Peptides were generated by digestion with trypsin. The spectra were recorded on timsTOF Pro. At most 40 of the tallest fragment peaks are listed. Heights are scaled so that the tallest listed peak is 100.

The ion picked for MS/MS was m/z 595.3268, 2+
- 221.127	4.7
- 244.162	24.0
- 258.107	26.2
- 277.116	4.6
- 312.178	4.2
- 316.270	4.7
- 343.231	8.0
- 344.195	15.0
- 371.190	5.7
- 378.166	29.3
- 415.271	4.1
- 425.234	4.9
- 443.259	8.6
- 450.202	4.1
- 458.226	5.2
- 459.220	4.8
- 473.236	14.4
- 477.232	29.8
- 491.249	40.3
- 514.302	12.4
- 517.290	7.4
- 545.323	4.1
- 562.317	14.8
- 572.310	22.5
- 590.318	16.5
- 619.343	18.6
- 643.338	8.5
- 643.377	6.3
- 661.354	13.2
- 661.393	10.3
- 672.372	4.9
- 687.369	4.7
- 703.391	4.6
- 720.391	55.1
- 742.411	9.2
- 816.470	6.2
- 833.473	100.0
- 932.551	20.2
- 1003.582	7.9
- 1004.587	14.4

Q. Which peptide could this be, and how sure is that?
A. GEAVLTFEVPK
P(correct): 99%
Next best: none close

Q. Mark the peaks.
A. 244.162 y2+, 343.231 y3+, 619.343 y5+, 720.391 y6+, 833.473 y7+, 932.551 y8+, 1003.582 y9+, 258.107 b3+, 277.116 int. FE, 378.166 int. TFE, 473.236 int. FEVP, 477.232 int. TFEV, 491.249 int. LTFE

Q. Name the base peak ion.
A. mz=833.473; ion=y7+; description=the last 7 residues (LTFEVPK), charge 1+

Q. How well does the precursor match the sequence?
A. Calc. m/z 595.3268, error 0.0 ppm.

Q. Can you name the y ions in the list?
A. y2, y3, y5, y6, y7, y8 and y9.

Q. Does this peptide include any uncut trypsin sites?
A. Zero.